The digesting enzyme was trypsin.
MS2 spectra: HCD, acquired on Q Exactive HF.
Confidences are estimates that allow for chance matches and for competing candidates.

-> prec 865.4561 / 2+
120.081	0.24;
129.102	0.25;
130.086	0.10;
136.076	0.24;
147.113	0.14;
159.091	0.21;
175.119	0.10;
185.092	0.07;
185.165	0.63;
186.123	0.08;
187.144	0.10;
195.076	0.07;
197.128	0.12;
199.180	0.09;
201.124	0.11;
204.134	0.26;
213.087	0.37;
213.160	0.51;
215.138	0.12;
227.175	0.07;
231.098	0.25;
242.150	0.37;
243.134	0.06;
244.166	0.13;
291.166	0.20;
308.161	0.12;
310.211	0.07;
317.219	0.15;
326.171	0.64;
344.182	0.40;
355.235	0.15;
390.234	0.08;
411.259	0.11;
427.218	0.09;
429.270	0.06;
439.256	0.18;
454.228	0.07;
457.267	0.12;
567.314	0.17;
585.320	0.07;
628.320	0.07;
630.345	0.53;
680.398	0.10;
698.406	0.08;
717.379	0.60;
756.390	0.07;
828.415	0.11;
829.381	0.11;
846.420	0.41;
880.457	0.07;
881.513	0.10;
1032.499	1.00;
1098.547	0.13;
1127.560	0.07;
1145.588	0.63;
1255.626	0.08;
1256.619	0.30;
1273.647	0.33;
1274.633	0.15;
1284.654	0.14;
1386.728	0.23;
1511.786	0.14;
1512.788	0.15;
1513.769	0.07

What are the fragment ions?
y1+ (147.113) | y2+ (204.134) | y3+ (317.219) | y6+ (630.345) | y7+ (717.379) | y8+ (846.420) | y9+ (1032.499) | y10+ (1145.588) | y11+ (1273.647) | y12+ (1386.728) | b2+ (231.098) | b3+ (344.182) | b4+ (457.267) | b5+ (585.320) | b6+ (698.406) | b11+ (1284.654) | y1-H2O+ (129.102) | y1-NH3+ (130.086) | y2-H2O+ (186.123) | y8-H2O+ (828.415) | y11-H2O+ (1255.626) | y11-NH3+ (1256.619) | y11-H2O++ (628.320) | b2-H2O+ (213.087) | b3-H2O+ (326.171) | b4-H2O+ (439.256) | b5-H2O+ (567.314) | b6-H2O+ (680.398) | a4+ (429.270) | internal-SP (185.092) | internal-TI-CO (187.144) | internal-TI-H2O (197.128) | internal-II-CO (199.180) | internal-TI (215.138) | internal-II (227.175) | internal-IQ (242.150) | internal-EL (243.134) | internal-IIQ (355.235) | internal-PSEL (427.218) | imm. W (159.091)

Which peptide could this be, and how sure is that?
ETIIQLWESPSELGK
Estimated confidence: 0.99

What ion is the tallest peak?
The peak at m/z 1032.499 comes from y9+, that is, the last 9 residues (WESPSELGK), charge 1+.

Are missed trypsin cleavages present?
No site was missed.

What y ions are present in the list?
y1, y2, y3, y6, y7, y8, y9, y10, y11 and y12.

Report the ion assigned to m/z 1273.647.
m/z 1273.647 = y11+; the last 11 residues (QLWESPSELGK), charge 1+.